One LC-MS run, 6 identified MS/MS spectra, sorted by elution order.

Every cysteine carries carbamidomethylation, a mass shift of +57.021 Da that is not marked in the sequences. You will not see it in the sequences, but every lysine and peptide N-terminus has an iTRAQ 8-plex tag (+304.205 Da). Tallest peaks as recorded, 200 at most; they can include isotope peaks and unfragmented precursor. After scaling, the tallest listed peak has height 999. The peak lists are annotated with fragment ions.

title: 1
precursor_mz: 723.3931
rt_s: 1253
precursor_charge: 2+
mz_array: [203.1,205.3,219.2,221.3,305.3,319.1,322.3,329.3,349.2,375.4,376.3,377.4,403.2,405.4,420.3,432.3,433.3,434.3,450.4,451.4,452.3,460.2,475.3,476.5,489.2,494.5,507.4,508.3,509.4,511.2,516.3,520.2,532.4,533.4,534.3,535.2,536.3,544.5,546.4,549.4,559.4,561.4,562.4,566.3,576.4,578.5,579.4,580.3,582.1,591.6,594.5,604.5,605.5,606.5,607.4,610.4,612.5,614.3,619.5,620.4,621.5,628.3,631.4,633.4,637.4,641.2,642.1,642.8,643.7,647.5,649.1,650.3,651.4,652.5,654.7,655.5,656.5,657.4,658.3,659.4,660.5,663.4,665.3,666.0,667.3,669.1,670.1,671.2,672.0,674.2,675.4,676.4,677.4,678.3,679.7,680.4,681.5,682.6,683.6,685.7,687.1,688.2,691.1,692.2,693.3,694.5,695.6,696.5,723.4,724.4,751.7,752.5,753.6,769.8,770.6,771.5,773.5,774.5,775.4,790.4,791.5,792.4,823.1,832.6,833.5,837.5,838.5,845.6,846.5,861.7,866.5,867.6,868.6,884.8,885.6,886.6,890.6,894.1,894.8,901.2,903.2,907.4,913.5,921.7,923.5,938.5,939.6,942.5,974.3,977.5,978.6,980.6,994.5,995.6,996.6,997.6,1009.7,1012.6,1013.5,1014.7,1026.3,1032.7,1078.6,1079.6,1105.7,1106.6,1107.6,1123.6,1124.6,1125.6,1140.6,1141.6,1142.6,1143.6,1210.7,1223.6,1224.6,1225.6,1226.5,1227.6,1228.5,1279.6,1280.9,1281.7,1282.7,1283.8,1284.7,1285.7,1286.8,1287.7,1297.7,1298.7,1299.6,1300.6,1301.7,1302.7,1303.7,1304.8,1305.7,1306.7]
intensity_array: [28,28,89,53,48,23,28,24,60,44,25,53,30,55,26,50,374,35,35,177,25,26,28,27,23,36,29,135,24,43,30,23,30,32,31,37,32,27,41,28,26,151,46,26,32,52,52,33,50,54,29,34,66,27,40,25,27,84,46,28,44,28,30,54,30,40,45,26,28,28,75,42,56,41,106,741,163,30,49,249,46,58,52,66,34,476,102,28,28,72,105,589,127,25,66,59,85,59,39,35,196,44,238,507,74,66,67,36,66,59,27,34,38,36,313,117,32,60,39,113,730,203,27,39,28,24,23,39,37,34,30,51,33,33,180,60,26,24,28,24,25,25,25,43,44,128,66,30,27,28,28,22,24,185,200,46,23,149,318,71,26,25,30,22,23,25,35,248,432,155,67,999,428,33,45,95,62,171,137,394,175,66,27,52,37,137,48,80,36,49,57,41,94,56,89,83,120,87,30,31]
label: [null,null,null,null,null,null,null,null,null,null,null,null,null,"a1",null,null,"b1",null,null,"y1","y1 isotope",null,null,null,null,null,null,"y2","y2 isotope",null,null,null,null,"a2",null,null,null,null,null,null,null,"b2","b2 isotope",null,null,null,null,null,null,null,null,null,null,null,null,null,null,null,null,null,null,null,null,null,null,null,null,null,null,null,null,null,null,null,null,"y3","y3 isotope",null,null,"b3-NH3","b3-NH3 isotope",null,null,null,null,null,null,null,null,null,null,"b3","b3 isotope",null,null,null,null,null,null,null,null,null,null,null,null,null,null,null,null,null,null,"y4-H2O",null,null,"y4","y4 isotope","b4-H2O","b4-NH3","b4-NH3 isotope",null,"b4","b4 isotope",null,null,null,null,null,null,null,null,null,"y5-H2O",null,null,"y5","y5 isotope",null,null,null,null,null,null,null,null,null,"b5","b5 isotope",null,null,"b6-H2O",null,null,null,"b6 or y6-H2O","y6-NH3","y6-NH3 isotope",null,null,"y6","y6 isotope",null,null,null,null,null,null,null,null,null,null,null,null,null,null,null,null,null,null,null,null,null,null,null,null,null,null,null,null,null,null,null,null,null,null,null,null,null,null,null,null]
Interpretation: QQDDFGK [near certain, 99%]
Mods: only the fixed ones
Monoisotopic mass: 1444.7772 Da
Explained intensity: 34%
Residues whose order the peaks leave open: none

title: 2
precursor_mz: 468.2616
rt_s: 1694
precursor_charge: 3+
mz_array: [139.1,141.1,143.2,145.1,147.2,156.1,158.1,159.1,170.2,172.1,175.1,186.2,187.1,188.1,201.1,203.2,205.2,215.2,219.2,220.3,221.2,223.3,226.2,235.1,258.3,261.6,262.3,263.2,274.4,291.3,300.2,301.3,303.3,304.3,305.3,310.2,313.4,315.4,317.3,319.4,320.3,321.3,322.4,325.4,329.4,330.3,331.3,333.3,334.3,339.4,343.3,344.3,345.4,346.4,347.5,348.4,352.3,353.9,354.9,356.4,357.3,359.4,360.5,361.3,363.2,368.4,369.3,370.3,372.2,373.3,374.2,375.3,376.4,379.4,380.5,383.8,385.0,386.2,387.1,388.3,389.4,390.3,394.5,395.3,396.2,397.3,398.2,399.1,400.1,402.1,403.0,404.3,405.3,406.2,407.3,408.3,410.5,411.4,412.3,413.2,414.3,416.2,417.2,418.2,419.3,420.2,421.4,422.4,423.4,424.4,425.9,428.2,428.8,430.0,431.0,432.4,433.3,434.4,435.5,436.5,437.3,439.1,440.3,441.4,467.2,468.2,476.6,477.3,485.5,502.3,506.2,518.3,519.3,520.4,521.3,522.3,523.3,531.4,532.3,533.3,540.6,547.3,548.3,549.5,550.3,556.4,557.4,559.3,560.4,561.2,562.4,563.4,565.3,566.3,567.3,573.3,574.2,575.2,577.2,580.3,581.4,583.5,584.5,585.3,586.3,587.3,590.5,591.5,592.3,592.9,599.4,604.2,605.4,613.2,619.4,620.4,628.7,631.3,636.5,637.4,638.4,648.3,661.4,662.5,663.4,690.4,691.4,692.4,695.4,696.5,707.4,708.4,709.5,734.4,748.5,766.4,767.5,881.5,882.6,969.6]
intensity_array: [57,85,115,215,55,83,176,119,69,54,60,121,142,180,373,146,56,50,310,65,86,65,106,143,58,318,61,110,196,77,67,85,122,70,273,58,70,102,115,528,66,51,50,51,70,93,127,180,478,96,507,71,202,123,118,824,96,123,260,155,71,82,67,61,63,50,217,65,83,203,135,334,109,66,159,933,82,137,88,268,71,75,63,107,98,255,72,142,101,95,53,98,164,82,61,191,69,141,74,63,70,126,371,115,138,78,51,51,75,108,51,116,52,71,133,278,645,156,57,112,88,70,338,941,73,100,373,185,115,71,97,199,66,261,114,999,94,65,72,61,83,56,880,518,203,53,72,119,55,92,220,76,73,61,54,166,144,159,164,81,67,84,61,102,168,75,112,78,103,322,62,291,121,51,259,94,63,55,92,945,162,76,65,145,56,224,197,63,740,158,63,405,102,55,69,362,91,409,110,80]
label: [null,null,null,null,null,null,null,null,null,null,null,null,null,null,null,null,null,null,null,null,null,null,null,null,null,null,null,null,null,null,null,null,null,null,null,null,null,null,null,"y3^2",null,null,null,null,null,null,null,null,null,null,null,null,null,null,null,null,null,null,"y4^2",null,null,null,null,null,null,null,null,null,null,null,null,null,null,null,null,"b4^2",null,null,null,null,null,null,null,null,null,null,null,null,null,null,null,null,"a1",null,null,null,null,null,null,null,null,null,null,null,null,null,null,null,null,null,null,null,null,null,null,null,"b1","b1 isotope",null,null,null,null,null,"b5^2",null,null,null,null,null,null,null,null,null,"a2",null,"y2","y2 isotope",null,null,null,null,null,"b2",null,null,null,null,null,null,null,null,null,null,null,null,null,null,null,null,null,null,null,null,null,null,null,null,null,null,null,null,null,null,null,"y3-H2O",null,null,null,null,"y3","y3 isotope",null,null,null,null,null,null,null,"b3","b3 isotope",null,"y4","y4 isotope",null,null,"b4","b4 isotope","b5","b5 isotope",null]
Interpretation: QDFADAK [near certain, 99%]
Mods: only the fixed ones
Monoisotopic mass: 1401.7714 Da
Explained intensity: 30%
Residues whose order the peaks leave open: A6-K7

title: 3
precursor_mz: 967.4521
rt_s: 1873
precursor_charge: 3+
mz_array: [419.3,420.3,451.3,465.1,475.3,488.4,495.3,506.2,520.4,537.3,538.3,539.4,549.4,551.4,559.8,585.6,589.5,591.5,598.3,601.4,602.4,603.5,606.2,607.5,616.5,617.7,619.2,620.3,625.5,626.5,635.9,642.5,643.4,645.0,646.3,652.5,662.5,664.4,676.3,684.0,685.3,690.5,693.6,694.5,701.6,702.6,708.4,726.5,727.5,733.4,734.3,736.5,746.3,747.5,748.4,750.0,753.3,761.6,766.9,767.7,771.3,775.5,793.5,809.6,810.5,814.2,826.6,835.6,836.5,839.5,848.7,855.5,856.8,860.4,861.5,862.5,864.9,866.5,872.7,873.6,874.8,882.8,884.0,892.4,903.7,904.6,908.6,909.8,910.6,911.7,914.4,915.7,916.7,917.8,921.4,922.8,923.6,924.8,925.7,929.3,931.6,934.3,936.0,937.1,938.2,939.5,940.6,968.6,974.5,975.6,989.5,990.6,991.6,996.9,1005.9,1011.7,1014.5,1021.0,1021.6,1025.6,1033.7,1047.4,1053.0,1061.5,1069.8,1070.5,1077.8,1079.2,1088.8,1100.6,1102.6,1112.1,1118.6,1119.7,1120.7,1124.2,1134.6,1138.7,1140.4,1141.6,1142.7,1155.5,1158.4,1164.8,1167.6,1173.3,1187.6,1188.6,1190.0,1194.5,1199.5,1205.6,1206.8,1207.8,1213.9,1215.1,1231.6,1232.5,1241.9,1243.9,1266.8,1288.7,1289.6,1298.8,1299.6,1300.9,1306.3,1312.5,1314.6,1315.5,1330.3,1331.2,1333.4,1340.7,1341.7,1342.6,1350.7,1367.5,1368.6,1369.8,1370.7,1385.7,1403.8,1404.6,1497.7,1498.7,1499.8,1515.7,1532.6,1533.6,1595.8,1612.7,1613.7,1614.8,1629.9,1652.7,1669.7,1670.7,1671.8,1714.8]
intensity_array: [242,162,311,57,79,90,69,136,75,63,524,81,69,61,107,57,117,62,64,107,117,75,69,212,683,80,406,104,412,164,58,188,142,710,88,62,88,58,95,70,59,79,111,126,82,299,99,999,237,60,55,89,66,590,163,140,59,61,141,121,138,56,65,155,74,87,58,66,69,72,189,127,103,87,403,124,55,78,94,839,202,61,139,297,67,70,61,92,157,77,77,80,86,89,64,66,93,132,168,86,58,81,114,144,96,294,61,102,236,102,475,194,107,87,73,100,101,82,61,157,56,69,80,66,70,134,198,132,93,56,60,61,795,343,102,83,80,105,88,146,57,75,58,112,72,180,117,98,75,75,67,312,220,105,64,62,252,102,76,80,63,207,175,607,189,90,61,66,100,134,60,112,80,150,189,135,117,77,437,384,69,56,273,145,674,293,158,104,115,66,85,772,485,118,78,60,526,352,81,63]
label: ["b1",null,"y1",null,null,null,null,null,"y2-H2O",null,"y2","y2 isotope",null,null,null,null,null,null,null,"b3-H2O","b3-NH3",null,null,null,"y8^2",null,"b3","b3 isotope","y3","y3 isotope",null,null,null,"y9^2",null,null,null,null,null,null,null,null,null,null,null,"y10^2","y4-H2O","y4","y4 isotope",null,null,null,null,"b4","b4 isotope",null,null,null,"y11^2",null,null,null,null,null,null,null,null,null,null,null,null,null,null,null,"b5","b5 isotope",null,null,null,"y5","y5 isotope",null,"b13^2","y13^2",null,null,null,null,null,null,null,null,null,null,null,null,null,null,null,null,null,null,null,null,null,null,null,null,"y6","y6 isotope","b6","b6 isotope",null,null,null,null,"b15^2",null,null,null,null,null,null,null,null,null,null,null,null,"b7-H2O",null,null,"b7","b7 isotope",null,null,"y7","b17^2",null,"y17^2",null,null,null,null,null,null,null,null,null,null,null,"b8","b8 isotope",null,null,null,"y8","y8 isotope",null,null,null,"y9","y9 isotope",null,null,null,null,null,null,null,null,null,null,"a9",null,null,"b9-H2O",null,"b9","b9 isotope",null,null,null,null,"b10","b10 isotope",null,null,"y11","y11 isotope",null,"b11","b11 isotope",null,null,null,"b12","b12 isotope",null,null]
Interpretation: NSIQNQESYEDGPCTM(ox)TSSK [near certain, 99%]
Mods: oxidation on M16
Monoisotopic mass: 2899.3425 Da
Explained intensity: 54%
Source protein: Trafficking protein particle complex subunit 8 (Trappc8, F1M9W9)
Residues whose order the peaks leave open: S2-I3

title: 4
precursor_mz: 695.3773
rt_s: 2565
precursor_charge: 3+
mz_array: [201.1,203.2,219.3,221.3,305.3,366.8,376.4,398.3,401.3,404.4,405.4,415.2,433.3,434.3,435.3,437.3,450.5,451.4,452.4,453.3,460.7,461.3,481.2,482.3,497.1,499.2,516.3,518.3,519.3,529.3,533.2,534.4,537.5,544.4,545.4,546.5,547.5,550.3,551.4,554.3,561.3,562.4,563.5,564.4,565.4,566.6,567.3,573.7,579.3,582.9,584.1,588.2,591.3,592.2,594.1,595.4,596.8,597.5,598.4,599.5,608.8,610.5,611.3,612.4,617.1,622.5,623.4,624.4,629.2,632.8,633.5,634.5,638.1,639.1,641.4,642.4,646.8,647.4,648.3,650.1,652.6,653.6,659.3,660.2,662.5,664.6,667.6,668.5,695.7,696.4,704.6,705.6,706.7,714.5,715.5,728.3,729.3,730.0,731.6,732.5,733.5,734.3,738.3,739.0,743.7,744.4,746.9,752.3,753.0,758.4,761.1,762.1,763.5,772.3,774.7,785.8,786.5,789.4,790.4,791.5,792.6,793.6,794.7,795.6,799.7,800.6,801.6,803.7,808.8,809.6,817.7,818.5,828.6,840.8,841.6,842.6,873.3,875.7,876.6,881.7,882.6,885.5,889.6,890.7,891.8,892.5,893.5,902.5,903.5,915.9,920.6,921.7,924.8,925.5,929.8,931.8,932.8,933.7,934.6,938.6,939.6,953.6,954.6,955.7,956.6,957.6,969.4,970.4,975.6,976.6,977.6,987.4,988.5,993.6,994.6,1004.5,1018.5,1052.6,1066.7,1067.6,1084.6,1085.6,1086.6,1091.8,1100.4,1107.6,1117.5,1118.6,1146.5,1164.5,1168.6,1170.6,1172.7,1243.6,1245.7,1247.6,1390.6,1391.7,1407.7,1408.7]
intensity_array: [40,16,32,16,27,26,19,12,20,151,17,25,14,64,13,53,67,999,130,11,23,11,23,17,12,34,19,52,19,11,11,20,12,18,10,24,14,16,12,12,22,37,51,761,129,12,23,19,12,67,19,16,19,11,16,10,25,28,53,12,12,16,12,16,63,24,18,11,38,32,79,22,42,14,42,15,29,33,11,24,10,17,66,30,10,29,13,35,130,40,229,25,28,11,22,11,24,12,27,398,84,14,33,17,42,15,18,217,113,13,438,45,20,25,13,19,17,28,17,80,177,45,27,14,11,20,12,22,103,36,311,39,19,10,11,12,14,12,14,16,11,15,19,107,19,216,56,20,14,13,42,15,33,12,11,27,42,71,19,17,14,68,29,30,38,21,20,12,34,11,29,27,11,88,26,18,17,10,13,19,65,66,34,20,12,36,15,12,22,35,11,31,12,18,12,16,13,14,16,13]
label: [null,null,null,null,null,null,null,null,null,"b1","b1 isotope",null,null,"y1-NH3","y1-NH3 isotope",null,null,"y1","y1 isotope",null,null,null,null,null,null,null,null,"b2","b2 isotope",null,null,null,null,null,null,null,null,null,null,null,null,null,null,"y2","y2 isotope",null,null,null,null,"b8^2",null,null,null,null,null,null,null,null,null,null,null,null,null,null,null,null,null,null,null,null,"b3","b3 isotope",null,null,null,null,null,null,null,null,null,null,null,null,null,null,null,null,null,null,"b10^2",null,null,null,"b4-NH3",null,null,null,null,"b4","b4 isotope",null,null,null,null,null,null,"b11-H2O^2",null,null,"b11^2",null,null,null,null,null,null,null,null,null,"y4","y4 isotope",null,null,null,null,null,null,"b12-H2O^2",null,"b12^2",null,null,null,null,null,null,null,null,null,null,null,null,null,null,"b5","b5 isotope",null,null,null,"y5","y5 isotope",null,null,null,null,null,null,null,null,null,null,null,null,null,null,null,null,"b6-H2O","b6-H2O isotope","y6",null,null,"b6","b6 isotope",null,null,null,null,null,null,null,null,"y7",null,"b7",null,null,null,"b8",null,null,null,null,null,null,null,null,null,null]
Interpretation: VNDVCTNGQDLIK [near certain, 99%]
Mods: only the fixed ones
Monoisotopic mass: 2083.1193 Da
Explained intensity: 56%
Residues whose order the peaks leave open: none

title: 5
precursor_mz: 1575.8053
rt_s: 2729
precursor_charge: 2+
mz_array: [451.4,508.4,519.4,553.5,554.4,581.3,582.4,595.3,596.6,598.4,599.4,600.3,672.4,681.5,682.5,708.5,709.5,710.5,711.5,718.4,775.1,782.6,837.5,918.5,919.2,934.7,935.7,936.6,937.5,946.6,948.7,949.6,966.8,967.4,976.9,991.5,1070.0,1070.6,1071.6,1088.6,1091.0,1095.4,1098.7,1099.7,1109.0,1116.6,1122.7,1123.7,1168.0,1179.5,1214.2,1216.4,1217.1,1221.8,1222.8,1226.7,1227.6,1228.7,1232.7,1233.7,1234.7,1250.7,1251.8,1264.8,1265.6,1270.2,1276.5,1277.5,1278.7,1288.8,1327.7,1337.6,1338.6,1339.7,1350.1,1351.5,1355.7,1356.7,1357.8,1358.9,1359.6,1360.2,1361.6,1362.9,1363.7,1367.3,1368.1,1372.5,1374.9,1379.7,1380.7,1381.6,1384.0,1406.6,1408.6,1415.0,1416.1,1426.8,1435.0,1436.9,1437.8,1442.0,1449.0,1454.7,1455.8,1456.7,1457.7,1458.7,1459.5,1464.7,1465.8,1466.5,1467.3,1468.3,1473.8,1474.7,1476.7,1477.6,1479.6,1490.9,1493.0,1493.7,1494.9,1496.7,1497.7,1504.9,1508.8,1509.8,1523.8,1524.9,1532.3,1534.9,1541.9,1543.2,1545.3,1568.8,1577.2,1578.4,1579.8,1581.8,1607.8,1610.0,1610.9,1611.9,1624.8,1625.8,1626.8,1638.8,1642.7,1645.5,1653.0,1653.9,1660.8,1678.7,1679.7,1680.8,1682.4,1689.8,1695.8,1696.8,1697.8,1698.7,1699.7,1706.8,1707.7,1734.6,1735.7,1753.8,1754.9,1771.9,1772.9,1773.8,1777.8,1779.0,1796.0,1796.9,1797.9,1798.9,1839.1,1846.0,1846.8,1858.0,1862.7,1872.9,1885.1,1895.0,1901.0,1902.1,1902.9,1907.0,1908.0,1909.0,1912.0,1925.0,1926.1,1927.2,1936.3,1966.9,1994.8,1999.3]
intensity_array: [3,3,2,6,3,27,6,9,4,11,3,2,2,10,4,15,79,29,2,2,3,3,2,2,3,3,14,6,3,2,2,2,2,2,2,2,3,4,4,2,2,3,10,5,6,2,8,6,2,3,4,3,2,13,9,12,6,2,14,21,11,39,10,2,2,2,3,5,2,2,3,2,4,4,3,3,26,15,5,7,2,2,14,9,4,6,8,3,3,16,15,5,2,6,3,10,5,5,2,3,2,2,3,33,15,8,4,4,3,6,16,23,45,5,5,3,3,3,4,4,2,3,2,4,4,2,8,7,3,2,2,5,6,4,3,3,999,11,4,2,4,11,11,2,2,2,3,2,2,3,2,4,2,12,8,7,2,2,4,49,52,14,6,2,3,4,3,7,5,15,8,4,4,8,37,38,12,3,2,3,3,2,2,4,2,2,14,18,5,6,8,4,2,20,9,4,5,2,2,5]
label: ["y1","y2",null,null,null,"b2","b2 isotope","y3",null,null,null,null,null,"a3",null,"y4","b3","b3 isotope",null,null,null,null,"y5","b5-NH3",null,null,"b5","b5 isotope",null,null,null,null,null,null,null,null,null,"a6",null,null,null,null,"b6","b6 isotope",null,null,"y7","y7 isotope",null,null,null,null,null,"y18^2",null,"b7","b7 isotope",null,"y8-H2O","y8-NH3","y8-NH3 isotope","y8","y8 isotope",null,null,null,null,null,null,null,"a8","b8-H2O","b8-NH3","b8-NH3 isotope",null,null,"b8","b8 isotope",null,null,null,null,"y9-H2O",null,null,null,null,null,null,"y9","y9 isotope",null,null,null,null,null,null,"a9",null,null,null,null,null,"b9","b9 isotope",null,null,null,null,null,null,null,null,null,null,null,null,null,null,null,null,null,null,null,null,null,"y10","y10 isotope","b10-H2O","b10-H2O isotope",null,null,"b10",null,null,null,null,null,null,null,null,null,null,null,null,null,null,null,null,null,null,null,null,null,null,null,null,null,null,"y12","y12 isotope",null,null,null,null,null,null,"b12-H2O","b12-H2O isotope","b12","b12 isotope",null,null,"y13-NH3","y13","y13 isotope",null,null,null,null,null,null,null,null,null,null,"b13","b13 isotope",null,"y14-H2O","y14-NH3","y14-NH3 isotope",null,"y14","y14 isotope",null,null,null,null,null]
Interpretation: LYQPEYQEVSTEEQREEISGK [near certain, 99%]
Mods: only the fixed ones
Monoisotopic mass: 3149.5978 Da
Explained intensity: 34%
Source protein: Hypoxia up-regulated protein 1 (Hyou1, Q63617)
Residues whose order the peaks leave open: L1-Y2, P4-E5, R15-E16

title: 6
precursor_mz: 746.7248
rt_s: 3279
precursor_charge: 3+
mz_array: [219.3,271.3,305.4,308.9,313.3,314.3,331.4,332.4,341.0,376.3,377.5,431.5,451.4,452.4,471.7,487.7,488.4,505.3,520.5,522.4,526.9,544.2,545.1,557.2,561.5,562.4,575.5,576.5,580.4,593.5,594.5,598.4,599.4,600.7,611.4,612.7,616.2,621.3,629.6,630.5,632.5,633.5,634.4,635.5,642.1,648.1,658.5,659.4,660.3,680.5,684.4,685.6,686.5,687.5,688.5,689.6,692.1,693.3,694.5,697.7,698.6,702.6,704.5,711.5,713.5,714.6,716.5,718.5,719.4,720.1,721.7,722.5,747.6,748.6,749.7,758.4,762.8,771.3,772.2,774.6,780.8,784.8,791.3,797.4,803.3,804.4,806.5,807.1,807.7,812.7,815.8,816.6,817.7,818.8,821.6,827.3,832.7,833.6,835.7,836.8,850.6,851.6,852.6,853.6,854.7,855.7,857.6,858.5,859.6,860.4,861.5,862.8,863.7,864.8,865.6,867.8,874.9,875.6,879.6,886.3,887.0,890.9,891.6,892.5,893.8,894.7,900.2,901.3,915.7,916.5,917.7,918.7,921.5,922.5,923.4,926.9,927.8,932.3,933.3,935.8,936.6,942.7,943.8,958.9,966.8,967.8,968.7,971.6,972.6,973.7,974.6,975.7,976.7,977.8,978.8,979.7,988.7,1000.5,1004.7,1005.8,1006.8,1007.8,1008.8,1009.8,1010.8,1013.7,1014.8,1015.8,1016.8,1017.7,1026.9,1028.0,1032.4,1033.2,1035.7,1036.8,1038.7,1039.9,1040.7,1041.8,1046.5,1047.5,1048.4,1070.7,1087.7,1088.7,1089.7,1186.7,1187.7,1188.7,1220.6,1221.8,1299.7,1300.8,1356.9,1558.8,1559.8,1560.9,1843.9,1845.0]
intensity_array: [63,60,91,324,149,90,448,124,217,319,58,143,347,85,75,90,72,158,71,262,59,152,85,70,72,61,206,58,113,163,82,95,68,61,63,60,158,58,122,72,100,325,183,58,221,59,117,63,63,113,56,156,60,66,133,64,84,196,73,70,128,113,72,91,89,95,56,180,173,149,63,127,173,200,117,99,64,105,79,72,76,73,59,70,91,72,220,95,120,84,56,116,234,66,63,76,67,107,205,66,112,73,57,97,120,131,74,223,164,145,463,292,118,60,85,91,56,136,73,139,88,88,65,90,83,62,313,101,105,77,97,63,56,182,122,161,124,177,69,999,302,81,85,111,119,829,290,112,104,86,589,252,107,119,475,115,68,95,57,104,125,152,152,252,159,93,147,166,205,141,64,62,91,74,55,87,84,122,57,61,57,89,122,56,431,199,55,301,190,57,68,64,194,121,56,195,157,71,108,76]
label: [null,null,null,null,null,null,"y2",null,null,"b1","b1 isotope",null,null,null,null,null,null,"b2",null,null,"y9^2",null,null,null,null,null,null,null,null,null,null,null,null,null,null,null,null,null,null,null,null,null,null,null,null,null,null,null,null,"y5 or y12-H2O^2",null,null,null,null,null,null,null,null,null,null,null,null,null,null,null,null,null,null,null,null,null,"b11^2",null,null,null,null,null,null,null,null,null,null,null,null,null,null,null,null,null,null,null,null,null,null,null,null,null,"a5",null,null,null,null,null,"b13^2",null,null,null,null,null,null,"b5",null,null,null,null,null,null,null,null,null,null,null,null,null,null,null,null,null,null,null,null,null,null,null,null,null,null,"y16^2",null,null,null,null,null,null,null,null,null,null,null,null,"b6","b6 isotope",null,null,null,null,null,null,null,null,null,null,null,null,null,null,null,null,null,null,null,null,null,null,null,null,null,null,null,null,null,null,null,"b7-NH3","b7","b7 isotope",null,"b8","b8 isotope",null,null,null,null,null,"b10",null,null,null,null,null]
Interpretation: AEENLLLVLGSDM(ox)SDRR [near certain, 99%]
Mods: oxidation on M13
Monoisotopic mass: 2237.1629 Da
Explained intensity: 16%
Source protein: Conserved oligomeric Golgi complex subunit 4 (Cog4, A6IZ72)
Residues whose order the peaks leave open: E3-L5, L9-G10, D12-M13, S14-D15

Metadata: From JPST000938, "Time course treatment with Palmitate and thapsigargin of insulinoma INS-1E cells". Sample from Rattus rattus. Conditions of this sample: material: INS-1E insulinoma cells; strain: INS-1E. Enzyme: trypsin. Fragmentation was carried out by CID, with LTQ Orbitrap Velos as the instrument. Low-resolution MS/MS; allow 0.5 m/z on fragment masses.